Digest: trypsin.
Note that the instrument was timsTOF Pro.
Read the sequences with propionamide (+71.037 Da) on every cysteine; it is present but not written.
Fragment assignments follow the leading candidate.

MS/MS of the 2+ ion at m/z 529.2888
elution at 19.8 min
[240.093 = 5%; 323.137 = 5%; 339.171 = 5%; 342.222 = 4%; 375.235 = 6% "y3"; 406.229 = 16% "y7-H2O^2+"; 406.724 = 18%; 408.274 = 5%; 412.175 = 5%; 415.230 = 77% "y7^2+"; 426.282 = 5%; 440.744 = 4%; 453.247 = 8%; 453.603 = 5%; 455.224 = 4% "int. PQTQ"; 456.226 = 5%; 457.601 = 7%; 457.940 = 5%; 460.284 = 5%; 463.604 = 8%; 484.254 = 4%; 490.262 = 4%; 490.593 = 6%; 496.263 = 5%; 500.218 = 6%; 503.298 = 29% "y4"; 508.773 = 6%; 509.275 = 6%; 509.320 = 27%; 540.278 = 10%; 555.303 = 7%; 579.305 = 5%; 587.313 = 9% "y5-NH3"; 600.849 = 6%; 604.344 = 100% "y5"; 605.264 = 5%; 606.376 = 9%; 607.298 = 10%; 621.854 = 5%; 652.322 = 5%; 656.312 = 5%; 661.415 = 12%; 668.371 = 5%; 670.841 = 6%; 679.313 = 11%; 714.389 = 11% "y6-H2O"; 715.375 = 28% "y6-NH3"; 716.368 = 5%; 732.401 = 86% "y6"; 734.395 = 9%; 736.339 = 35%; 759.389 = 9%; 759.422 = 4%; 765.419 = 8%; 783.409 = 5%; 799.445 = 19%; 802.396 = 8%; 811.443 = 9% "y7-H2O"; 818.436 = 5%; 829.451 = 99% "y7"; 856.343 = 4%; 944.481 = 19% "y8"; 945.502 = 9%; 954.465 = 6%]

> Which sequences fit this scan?
IDPQTQVTR
Conf.: confident
Close rivals: n/a

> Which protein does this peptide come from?
DCC-interacting protein 13-alpha (APPL1, Q9UKG1), residues 555 to 563.